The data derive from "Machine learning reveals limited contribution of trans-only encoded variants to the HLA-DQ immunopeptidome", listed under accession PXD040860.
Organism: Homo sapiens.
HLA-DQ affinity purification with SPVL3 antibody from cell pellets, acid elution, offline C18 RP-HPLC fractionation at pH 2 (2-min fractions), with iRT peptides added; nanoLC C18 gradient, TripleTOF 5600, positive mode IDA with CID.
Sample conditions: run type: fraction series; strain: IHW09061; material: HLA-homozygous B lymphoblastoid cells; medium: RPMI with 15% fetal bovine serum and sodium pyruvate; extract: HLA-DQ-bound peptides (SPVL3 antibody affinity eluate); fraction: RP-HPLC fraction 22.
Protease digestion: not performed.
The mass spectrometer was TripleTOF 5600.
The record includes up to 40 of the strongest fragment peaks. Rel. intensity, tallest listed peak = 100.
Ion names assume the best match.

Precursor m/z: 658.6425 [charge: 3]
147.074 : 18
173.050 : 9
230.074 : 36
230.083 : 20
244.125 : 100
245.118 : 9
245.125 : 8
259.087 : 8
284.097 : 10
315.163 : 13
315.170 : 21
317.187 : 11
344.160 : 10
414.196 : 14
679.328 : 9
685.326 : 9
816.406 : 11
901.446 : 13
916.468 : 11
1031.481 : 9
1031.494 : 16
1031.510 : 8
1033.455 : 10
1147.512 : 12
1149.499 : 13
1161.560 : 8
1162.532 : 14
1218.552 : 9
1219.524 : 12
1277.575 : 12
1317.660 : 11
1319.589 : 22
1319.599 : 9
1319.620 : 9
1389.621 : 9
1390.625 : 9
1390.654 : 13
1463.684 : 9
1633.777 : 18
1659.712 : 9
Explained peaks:
- y2, 244.125
- b3, 230.074
- y1, 147.074
- b5, 414.196
- y16²⁺, 901.446
- y3, 315.163
- y7, 816.406
- b15, 1659.712
- b2, 173.050
- y2 13C, 245.125
Peptide candidates:
1. DGGIAVWNMDVSREEAPQ (prob. 0.90)
Bond coverage: 7 of 17; Protein: WD repeat and FYVE domain-containing protein 1 (WDFY1, Q8IWB7); Protein's organism: Homo sapiens; Residues whose order the peaks leave open: D1-G2, I4-A5, V6-V11, S12-E15